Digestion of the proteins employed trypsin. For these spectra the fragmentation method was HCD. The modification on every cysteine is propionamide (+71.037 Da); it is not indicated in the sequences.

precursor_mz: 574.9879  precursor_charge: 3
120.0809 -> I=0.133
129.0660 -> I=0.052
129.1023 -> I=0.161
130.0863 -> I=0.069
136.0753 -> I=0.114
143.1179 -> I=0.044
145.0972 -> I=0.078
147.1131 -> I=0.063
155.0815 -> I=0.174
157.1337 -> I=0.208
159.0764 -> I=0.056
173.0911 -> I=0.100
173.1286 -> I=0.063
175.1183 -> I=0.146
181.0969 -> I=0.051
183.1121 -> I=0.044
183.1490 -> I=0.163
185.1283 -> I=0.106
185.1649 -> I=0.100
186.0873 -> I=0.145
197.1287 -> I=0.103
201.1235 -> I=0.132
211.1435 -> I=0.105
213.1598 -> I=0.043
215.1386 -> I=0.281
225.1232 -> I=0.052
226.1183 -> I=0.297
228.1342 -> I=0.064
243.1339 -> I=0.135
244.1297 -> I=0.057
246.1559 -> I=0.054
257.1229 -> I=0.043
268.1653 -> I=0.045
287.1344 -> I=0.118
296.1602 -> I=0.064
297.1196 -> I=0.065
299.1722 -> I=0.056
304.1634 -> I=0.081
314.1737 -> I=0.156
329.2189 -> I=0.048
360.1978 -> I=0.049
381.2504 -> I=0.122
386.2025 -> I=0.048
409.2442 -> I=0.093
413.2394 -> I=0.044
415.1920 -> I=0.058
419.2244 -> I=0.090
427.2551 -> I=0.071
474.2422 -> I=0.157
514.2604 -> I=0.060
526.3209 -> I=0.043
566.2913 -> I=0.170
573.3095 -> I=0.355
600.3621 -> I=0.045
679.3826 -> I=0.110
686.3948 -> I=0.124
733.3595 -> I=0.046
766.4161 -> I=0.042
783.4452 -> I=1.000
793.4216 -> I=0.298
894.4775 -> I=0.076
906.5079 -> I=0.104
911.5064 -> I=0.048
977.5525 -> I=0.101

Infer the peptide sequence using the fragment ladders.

Precursor: m/z 574.9879; charge: 3+; neutral mass: 1721.942 Da.

From the C-terminus, the y series, with water plus one proton (19.018) as its origin:
y1 175.1183: +156.1005 = R
y2 246.1559: +71.0376 = A
y3 360.1978: +114.0419 = N
y4 474.2422: +114.0444 = N
y5 573.3095: +99.0673 = V
y6 686.3948: +113.0853 = L/I
y7 783.4452: +97.0504 = P
y8 911.5064: +128.0612 = Q
From: last y ion; to: whole peptide (MH+); difference: 811.44 = a gap of unknown composition

The b series goes from the N-terminus, and its starting value is a proton (1.007):
b2 243.1339: +242.1266 = a gap that could be E + L/I, or K + N
b3 314.1737: +71.0398 = A
b4 427.2551: +113.0814 = L/I
b5 526.3209: +99.0658 = V

Between the cleavages of b 526.3209 and y 911.5064, by the precursor mass: 286.13 = a gap of unknown composition

From these steps alone: <gap 242.1266>ALV<gap 286.13>QPLVNNAR. I and L are not distinguished.

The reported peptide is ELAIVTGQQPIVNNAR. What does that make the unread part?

Gap 242.1266 -> EL (242.127)
Gap 286.13 -> TGQ (286.128)
Peptide mass: 1721.942 Da (calculated).

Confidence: almost certain, 99%
Fragment annotation: 175.1183 [y1] | 215.1386 [a2] | 225.1232 [b2-18] | 243.1339 [b2] | 246.1559 [y2] | 287.1344 [int. TGQ] | 296.1602 [b3-18] | 314.1737 [b3] | 360.1978 [y3] | 386.2025 [int. VTGQ] | 409.2442 [b4-18] | 415.1920 [int. TGQQ] | 427.2551 [b4] | 474.2422 [y4] | 526.3209 [b5] | 573.3095 [y5] | 686.3948 [y6] | 766.4161 [y7-17] | 783.4452 [y7] | 894.4775 [y8-17] | 911.5064 [y8]